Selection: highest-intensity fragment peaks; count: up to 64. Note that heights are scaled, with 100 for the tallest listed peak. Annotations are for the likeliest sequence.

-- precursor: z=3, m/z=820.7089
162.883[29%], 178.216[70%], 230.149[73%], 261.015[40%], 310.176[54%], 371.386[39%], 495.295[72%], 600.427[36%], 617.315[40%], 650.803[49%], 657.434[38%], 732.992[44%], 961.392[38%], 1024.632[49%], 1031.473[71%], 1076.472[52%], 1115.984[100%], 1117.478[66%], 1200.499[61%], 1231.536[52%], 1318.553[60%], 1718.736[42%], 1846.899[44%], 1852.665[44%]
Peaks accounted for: [(230.15, "b2"), (310.18, "y2"), (495.30, "y4"), (650.80, "b12^2"), (1031.47, "y8"), (1115.98, "y19^2"), (1231.54, "y10")]
Interpretation: TKGTFAHHDFSAEYEEDGKYK
Estimated probability: 0.90
PTMs: none | Calculated monoisotopic mass: 2459.1030 Da | Precursor error: +0.8 ppm | Share of listed intensity explained: 37% | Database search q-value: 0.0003 | Precursor neutral mass: 2459.105 Da | Order not shown by the fragments: T1-K2, G3-S11, Y14-D17, G18-K19, Y20-K21

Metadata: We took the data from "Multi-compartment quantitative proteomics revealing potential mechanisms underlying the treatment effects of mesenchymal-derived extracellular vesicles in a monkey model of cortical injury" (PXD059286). The sample was obtained from Macaca mulatta. Experimental condition: material: depleted plasma; health: cortical injury of primary motor cortex; time: 14 days after injury (before second infusion). Enzyme used for proteolysis: trypsin. Mass spectrometer: Orbitrap Fusion Lumos. Fragmentation method: HCD.